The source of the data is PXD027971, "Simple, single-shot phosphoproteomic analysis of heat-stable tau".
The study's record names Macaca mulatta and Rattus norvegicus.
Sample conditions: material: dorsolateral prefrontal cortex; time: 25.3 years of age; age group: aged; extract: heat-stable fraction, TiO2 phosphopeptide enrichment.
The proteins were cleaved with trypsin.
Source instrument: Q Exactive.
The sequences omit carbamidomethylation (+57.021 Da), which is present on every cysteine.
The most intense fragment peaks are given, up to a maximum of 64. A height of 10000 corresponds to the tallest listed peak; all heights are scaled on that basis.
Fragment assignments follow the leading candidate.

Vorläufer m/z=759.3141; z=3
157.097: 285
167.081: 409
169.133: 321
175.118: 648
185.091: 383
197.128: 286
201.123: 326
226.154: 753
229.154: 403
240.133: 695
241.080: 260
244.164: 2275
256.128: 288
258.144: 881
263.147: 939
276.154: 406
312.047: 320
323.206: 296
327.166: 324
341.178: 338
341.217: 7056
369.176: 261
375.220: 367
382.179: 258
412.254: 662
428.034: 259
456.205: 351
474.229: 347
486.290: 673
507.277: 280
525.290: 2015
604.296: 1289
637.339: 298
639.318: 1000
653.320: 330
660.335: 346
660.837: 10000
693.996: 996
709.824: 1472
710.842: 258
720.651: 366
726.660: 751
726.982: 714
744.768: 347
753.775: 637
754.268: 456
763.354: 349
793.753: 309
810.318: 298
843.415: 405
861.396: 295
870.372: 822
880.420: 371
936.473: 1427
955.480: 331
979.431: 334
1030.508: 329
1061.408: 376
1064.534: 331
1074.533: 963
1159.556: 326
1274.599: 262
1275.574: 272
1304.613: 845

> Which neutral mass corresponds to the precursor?
The value is 2274.920 Da, the product of (m/z − 1.00728) and 3.

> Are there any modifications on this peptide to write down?
Yes, phosphorylation on T4 and phosphorylation on S6.

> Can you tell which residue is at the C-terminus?
Lysine (K).

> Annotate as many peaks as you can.
y2: 244.16
y3: 341.22
y4: 412.25
y9: 1030.51
y10: 1159.56
y2-18: 226.15
y3-18: 323.21
b4-98: 525.29
b4-98(2+): 263.15
b12-98(2+): 753.78
b12-18(2+): 793.75
b13-98(2+): 810.32

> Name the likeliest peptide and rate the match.
- ERRT[Phospho]PS[Phospho]DDEEDNLFAPPK (99%)

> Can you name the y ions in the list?
y2, y3, y4, y9 and y10.

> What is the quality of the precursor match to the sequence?
Taking 759.3138 as the calculated m/z, the error equals +0.4 ppm.

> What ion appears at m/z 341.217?
The ion at m/z 341.217 is y3, corresponding to the last 3 residues (PPK), charge 1+.